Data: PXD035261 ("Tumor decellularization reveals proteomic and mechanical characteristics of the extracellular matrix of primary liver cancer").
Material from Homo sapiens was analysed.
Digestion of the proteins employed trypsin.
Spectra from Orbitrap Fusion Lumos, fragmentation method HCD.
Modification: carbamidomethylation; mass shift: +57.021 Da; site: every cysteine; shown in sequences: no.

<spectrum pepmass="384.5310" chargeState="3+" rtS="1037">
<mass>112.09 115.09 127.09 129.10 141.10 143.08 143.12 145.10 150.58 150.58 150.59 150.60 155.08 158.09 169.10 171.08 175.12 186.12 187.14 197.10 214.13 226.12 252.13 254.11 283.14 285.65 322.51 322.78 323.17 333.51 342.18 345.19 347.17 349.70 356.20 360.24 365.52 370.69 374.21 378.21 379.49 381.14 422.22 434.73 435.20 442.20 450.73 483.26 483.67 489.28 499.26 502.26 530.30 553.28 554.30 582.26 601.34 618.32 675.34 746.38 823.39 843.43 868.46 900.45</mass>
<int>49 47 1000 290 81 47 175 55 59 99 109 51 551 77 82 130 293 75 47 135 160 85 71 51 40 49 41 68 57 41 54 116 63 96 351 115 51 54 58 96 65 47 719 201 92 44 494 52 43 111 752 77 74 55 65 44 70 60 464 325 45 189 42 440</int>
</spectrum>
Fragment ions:
175.12 y_1 +R
360.24 y_3 +GK
489.28 y_4 +E
618.32 y_5 +E
675.34 y_6 +G
746.38 y_7 +A
843.43 y_8 +P
422.22 y_8^2
900.45 y_9 +G
450.73 y_9^2
499.26 y_10^2 +P
365.52 y_11^3 +P
155.08 b_2 +GP
252.13 b_3 +P
158.09 y_1-NH3
127.09 a_2
141.10 int. PA-CO
169.10 int. PA
186.12 int. GK
226.12 int. GPA
283.14 int. GPAG
323.17 int. PGPA
112.09 imm R-NH3
Hits:
1. GPPGPAGEEGKR (99%)
Mods: none
Elemental formula: C48H78N16O17
Mass error: -1.7 ppm
Backbone bonds with an ion: 10 of 11
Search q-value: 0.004
From protein: Collagen alpha-1(I) chain (COL1A1, P02452)
Location: 458-469
Taxon: Homo sapiens
Order not fixed by the main ion series: G10-K11